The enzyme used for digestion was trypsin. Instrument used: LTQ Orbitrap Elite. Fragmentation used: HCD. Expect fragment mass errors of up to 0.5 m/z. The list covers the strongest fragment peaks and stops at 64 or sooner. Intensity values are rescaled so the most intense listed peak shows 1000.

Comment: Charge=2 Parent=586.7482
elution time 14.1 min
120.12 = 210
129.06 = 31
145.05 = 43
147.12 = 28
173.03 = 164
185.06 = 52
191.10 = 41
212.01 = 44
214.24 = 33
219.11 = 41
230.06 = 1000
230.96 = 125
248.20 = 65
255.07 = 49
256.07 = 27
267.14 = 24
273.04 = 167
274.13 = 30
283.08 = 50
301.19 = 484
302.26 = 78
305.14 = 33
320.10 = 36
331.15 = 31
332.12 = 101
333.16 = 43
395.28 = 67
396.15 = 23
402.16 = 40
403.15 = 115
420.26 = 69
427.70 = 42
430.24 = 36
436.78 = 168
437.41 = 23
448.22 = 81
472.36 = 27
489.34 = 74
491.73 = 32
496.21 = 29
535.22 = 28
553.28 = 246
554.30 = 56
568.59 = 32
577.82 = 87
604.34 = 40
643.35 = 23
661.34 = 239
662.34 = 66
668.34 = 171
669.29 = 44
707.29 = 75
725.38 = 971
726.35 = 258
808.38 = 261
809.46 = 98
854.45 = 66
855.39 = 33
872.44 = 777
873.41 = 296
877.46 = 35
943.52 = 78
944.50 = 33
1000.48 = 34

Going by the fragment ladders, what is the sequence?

Precursor m/z 586.7482, charge 2+, neutral mass 1171.482 Da.

From the C-terminus, the y series, with water plus one proton (19.018) as its origin:
y1 147.12: +128.10 = K/Q
y2 248.20: +101.08 = T
y3 395.28: +147.08 = perhaps F, or M(+15.99)
y4 496.21: +100.93 = T
y5 553.28: +57.07 = G
y6 668.34: +115.06 = D
y7 725.38: +57.04 = G
y8 872.44: +147.06 = F
y9 943.52: +71.08 = A
y10 1000.48: +56.96 = G
The whole peptide (MH+) lies 172.01 above the last y ion, matching a gap that could be A + T, or D + G

The b ladder begins at 1.007 (a proton) and is read from the N-terminus:
b2 173.03: +172.02 = a gap that could be A + T, or D + G
b3 230.06: +57.03 = G
b4 301.19: +71.13 = A
b5 448.22: +147.03 = F

Combined: <gap 172.02>GAFGDGT<gap 147.08>T(K/Q). These steps give only the mass of each gap.

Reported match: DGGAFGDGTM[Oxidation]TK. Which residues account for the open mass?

DG accounts for the 172.02 gap (calc. 172.048).
M[Oxidation] accounts for the 147.08 gap (calc. 147.035).
Total: 1171.482 Da calculated, 1171.482 Da from the precursor.

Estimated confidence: high
Assignments: 120.12 (immonium F) | 129.06 (y1-H2O+) | 145.05 (a2+) | 147.12 (y1+) | 173.03 (b2+) | 212.01 (b3-H2O+) | 230.06 (b3+) | 248.20 (y2+) | 273.04 (a4+) | 283.08 (b4-H2O+) | 301.19 (b4+) | 395.28 (y3+) | 396.15 (y3+ 13C) | 420.26 (a5+) | 430.24 (b5-H2O+) | 436.78 (y8++) | 448.22 (b5+) | 472.36 (y9++) | 496.21 (y4+) | 535.22 (y5-H2O+) | 553.28 (y5+) | 554.30 (y5+ 13C) | 577.82 (prec-H2O++) | 668.34 (y6+) | 669.29 (y6+ 13C) | 707.29 (y7-H2O+) | 725.38 (y7+) | 726.35 (y7+ 13C) | 854.45 (y8-H2O+) | 872.44 (y8+) | 873.41 (y8+ 13C) | 943.52 (y9+) | 944.50 (y9+ 13C) | 1000.48 (y10+)